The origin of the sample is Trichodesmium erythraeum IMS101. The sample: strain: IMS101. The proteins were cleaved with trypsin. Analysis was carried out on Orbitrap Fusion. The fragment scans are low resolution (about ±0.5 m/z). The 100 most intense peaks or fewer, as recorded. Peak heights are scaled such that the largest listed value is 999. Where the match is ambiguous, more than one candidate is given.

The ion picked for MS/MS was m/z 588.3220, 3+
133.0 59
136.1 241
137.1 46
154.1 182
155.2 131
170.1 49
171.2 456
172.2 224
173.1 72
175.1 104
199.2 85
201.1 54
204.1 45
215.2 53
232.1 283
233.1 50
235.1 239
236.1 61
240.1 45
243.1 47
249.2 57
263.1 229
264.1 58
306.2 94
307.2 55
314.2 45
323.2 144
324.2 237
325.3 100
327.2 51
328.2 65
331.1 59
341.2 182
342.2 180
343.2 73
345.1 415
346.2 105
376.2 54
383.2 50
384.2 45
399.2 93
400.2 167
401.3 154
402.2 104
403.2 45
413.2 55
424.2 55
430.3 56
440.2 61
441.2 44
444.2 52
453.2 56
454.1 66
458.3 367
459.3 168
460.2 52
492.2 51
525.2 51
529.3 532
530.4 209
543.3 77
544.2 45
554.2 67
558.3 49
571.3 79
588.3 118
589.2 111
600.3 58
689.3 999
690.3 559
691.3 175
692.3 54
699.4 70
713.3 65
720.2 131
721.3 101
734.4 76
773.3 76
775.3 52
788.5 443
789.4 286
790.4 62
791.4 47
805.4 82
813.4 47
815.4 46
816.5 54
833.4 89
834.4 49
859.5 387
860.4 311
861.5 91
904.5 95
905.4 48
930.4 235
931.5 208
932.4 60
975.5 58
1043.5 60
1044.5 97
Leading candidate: VYLGSAELAAVC[+57.0215]ALLGR
Est. probability: 0.99
Modified residues: carbamidomethylation on C12
Intensity explained: 48%
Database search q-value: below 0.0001
Protein match: Aconitate hydratase B (Tery_0664, Q118H1)
Residues: 792-808
Order taken from the database: V1-Y2, G4-E7
Assigned peaks: 136.1 Y immonium | 175.1 y1 | 232.1 y2 | 235.1 a2 | 263.1 b2 | 327.2 y3-H2O | 345.1 y3 | 376.2 b3 | 430.3 y8(2+) | 458.3 y4 | 529.3 y5 | 530.4 y5 13C | 689.3 y6 | 690.3 y6 13C | 720.2 b7 | 788.5 y7 | 789.4 y7 13C | 815.4 b8-H2O | 833.4 b8 | 834.4 b8 13C | 859.5 y8 | 904.5 b9 | 905.4 b9 13C | 930.4 y9 | 975.5 b10 | 1043.5 y10